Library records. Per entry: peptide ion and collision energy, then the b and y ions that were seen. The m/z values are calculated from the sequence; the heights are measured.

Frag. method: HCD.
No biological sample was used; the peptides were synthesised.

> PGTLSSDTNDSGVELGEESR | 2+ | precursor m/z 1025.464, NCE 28
155.081; 18 <b2>
175.119; 19 <y1>
256.129; 77 <b3>
262.151; 44 <y2>
369.213; 48 <b4>
391.194; 33 <y3>
456.245; 28 <b5>
520.236; 12 <y4>
543.277; 12 <b6>
577.258; 100 <y5>
658.304; 72 <b7>
690.342; 78 <y6>
759.352; 10 <b8>
819.384; 91 <y7>
841.361; 6 <y16^2>
873.395; 16 <b9>
897.903; 10 <y17^2>
918.453; 19 <y8>
948.427; 13 <y18^2>
975.474; 48 <y9>
976.938; 8 <y19^2>
988.422; 64 <b10>
1062.506; 100 <y10>
1075.454; 8 <b11>
1132.475; 6 <b12>
1177.533; 39 <y11>
1231.544; 29 <b13>
1291.576; 42 <y12>
1360.586; 26 <b14>
1392.624; 72 <y13>
1473.670; 21 <b15>
1507.651; 43 <y14>
1594.683; 58 <y15>
1681.715; 69 <y16>
1788.777; 5 <b18>
1794.799; 7 <y17>
1895.846; 5 <y18>

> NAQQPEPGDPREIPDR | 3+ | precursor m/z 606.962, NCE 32
175.119; 18 <y1>
186.087; 5 <b2>
314.146; 12 <b3>
387.199; 2 <y3>
441.743; 100 <y7^2>
500.283; 2 <y4>
576.294; 18 <y10^2>
629.325; 2 <y5>
640.815; 3 <y11^2>
689.341; 52 <y12^2>
753.371; 4 <y13^2>
817.400; 3 <y14^2>
822.374; 1 <b8>
852.919; 1 <y15^2>
882.479; 6 <y7>

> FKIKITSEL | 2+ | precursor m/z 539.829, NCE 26
132.102; 25 <y1>
261.145; 6 <y2>
276.171; 39 <b2>
348.177; 7 <y3>
389.255; 11 <b3>
449.224; 6 <y4>
466.295; 20 <y8^2>
474.282; 41 <b8^2>
517.350; 7 <b4>
562.308; 4 <y5>
630.434; 10 <b5>
690.403; 21 <y6>
731.481; 12 <b6>
803.487; 100 <y7>
818.513; 12 <b7>
931.582; 5 <y8>
947.556; 35 <b8>

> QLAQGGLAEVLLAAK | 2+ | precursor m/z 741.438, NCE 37
147.113; 53 <y1>
218.150; 62 <y2>
242.150; 100 <b2>
289.187; 93 <y3>
313.187; 99 <b3>
402.271; 85 <y4>
515.355; 69 <y5>
614.424; 35 <y6>
743.466; 36 <y7>
814.503; 48 <y8>
868.452; 5 <b9>
927.587; 15 <y9>
984.609; 21 <y10>
1041.630; 70 <y11>
1169.689; 17 <y12>
1240.726; 33 <y13>

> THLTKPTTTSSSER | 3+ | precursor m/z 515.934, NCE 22
175.119; 3 <y1>
239.114; 49 <b2>
352.198; 12 <b3>
390.224; 4 <b7^2>
440.748; 6 <b8^2>
478.226; 5 <y4>
483.230; 6 <y9^2>
491.272; 7 <b9^2>
547.278; 5 <y10^2>
565.258; 12 <y5>
597.802; 15 <y11^2>
654.344; 100 <y12^2>
666.305; 8 <y6>
767.353; 5 <y7>
965.453; 6 <y9>

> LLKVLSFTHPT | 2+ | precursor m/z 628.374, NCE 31
120.066; 12 <y1>
217.118; 89 <y2>
227.175; 28 <b2>
354.177; 14 <y3>
355.270; 14 <b3>
454.339; 51 <b4>
455.225; 10 <y4>
515.290; 100 <y9^2>
567.423; 11 <b5>
571.832; 10 <y10^2>
602.293; 12 <y5>
689.325; 38 <y6>
802.409; 73 <y7>
901.478; 57 <y8>
1029.573; 33 <y9>
1039.630; 18 <b9>

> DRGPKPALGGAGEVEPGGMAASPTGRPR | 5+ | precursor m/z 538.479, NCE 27
175.119; 1 <y1>
272.135; 2 <b2>
272.172; 1 <y2>
329.157; 1 <b3>
342.201; 1 <y6^2>
348.519; 1 <y10^3>
359.865; 1 <b12^3>
385.717; 2 <y7^2>
402.879; 1 <b13^3>
418.243; 1 <b8^2>
418.884; 100 <y13^3>
421.236; 7 <y8^2>
426.210; 1 <b4>
435.902; 1 <b14^3>
446.754; 1 <b9^2>
456.754; 16 <y9^2>
475.264; 2 <b10^2>
510.783; 4 <b11^2>
522.274; 5 <y10^2>
539.294; 27 <b12^2>
550.785; 12 <y11^2>
554.305; 3 <b5>
579.296; 28 <y12^2>
603.815; 46 <b13^2>
627.822; 81 <y13^2>
651.357; 1 <b6>
653.349; 28 <b14^2>
669.330; 1 <b22^3>
692.344; 4 <y14^2>
717.870; 25 <b15^2>
722.394; 1 <b7>
741.878; 1 <y15^2>
770.427; 1 <y7>
823.418; 1 <b18^2>
835.478; 1 <b8>
1206.623; 1 <b13>

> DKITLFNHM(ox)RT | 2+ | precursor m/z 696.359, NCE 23
120.066; 6 <y1>
244.129; 54 <b2>
276.167; 10 <y2>
357.213; 67 <b3>
423.202; 21 <y3>
458.261; 30 <b4>
518.256; 22 <y8^2>
560.261; 22 <y4>
571.345; 36 <b5>
574.798; 71 <y9^2>
636.830; 100 <b10^2>
638.845; 86 <y10^2>
674.304; 47 <y5>
718.413; 15 <b6>
821.372; 65 <y6>
832.456; 11 <b7>
934.456; 44 <y7>
969.515; 18 <b8>
1035.504; 90 <y8>
1148.588; 18 <y9>

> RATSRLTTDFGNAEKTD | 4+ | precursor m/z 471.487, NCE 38
134.045; 7 <y1>
229.142; 1 <b6^3>
235.092; 2 <y2>
282.137; 1 <y5^2>
286.667; 3 <b5^2>
339.159; 1 <y6^2>
343.209; 1 <b6^2>
363.187; 10 <y3>
393.733; 3 <b7^2>
416.225; 1 <b4>
444.257; 5 <b8^2>
492.230; 4 <y4>
501.770; 100 <b9^2>
563.267; 3 <y5>
572.326; 1 <b5>
575.304; 5 <b10^2>
603.815; 11 <b11^2>
660.836; 5 <b12^2>
677.310; 1 <y6>
734.332; 1 <y7>

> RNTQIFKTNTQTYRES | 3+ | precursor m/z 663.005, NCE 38
106.050; 6 <y1>
250.632; 9 <b4^2>
271.151; 8 <b2>
372.199; 15 <b3>
391.194; 12 <y3>
495.280; 22 <b8^2>
500.258; 100 <b4>
552.301; 7 <b9^2>
554.257; 20 <y4>
613.342; 93 <b5>
655.305; 44 <y5>
760.410; 71 <b6>
783.363; 38 <y6>
884.411; 44 <y7>
888.505; 35 <b7>
989.553; 4 <b8>
998.454; 40 <y8>
1099.501; 59 <y9>
1227.596; 16 <y10>
1374.665; 6 <y11>

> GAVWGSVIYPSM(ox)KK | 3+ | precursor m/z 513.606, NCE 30
129.066; 15 <b2>
147.113; 9 <y1>
228.134; 19 <b3>
275.208; 2 <y2>
303.668; 14 <y5^2>
385.199; 11 <y6^2>
414.214; 6 <b4>
441.741; 9 <y7^2>
491.276; 6 <y8^2>
509.275; 6 <y4>
534.792; 11 <y9^2>
563.302; 51 <y10^2>
606.328; 100 <y5>
656.342; 66 <y11^2>
657.336; 15 <b7>
705.876; 7 <y12^2>
769.391; 67 <y6>
882.475; 43 <y7>
981.544; 8 <y8>
1068.576; 7 <y9>
1125.597; 16 <y10>

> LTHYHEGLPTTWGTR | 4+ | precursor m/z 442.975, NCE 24
138.587; 1 <y2^2>
175.119; 8 <y1>
215.139; 7 <b2>
260.137; 15 <y4^2>
276.167; 6 <y2>
280.133; 3 <b7^3>
310.661; 6 <y5^2>
326.664; 3 <b5^2>
333.188; 100 <y3>
352.198; 4 <b3>
391.185; 4 <b6^2>
409.711; 1 <y7^2>
419.696; 14 <b7^2>
476.238; 58 <b8^2>
519.267; 82 <y4>
524.764; 13 <b9^2>
532.260; 3 <b14^3>
575.288; 17 <b10^2>
620.315; 16 <y5>
625.812; 4 <b11^2>
652.320; 3 <b5>
781.363; 3 <b6>
838.384; 9 <b7>
951.468; 41 <b8>

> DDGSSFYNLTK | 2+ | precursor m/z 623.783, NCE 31
147.113; 19 <y1>
231.061; 95 <b2>
248.160; 39 <y2>
288.083; 49 <b3>
361.245; 21 <y3>
375.115; 14 <b4>
393.213; 1 <y6^2>
475.287; 32 <y4>
638.351; 79 <y5>
785.419; 64 <y6>
872.451; 100 <y7>
959.483; 31 <y8>
1016.505; 61 <y9>